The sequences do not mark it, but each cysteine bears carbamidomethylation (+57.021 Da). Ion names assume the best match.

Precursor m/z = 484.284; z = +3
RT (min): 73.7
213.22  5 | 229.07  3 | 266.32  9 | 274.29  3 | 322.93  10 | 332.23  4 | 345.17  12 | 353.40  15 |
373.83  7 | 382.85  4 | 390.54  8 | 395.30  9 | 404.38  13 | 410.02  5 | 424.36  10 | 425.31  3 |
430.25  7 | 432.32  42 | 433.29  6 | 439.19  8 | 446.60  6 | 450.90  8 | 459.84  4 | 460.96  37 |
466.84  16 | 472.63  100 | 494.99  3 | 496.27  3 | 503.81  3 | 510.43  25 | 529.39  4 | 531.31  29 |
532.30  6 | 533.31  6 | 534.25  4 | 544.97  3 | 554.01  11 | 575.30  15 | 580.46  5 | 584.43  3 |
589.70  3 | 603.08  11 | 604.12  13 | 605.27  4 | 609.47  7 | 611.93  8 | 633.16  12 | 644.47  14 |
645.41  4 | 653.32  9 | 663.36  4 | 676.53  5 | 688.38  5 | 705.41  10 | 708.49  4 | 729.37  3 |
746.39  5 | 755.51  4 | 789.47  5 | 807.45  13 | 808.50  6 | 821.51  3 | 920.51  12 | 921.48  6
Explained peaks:
ion	m/z
y2	274.29
y3	345.17
y4	432.32
y5	531.31
y5^2	266.32
y6	644.47
y6^2	322.93
y12^2	633.16
y13^2	676.53
b7	708.49
b8	807.45
b8^2	404.38
b9	920.51
b9^2	460.96
b10^2	510.43
b11^2	554.01
b8-H2O	789.47
b8-H2O^2	395.30
y4 iso1	433.29
y5 iso1	532.30
y6 iso1	645.41
b8 iso1	808.50
b9 iso1	921.48
Putative peptide: VSGLHDVVIVSAVR
Certainty: 99%
Alternatives: none found
PTMs: none; Molecular formula: C64H111N19O19; Theoretical neutral mass: 1449.8304 Da; Matched intensity: 45%; Bonds covered: 8 of 13; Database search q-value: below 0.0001; Measured neutral mass: 1449.830 Da

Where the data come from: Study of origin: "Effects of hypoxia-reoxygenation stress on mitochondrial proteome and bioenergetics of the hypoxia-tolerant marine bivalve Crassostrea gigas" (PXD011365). This one is from Magallana gigas. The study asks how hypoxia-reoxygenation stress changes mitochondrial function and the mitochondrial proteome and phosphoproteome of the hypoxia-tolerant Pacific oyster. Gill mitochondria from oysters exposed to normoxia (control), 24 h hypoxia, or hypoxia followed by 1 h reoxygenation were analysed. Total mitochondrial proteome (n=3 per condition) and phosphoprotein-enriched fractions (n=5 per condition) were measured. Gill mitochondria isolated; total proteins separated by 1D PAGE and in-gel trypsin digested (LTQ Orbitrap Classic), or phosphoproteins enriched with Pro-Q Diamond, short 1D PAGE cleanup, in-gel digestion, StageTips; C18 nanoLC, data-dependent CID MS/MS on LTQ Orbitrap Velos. The sample: material: gill mitochondria; extract: phosphoprotein-enriched mitochondrial proteins. Proteins were proteolysed with trypsin. Peptide fragmentation: CID. MS2 resolution: low (0.5 m/z tolerance).